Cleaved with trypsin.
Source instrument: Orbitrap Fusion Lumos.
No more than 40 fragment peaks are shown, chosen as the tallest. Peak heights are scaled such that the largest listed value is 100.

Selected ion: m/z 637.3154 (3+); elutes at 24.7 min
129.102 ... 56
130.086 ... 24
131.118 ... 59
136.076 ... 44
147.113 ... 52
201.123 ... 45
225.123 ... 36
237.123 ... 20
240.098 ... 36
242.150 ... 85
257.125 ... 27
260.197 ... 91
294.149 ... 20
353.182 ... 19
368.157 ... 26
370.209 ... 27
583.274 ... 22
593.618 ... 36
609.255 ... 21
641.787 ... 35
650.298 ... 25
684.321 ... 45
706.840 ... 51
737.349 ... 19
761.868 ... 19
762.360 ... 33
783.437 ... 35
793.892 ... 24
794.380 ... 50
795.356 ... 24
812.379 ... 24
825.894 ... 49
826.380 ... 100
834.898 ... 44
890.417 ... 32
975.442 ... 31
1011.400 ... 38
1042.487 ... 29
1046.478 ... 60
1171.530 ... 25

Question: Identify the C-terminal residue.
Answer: It is lysine (K).

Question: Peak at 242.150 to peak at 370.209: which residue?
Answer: The spacing comes out at 128.059. That corresponds to glutamine (Q), residue mass 128.059.

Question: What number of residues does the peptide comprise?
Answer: It has 16 residues.

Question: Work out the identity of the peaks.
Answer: y1 +K = 147.11; y2 +M[Oxidation] = 294.15; y5 +GEE = 609.26; y6 +K = 737.35; y9 +TGF = 1042.49; y10 +E = 1171.53; y11²⁺ +Q = 650.30; y12²⁺ +L = 706.84; y14²⁺ +QQ = 834.90; b2 +LQ = 242.15; b3 +Q = 370.21; y1-H2O = 129.10; y1-NH3 = 130.09; y11-NH3²⁺ = 641.79; y13-H2O²⁺ = 761.87; y13-NH3²⁺ = 762.36; y14-H2O²⁺ = 825.89; y14-NH3²⁺ = 826.38; y15-NH3²⁺ = 890.42; b2-NH3 = 225.12; b3-NH3 = 353.18; int QQ = 257.13

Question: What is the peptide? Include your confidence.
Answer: LQQQLQETGFKGEEM[Oxidation]K
Probability correct: 0.99
Apparently also in the isolation window: EVAYQTGDYTK, charge 2, m/z 637.80; its peaks: y5 = 583.27; y6 = 684.32; y7 = 812.38; y8 = 975.44; y9 = 1046.48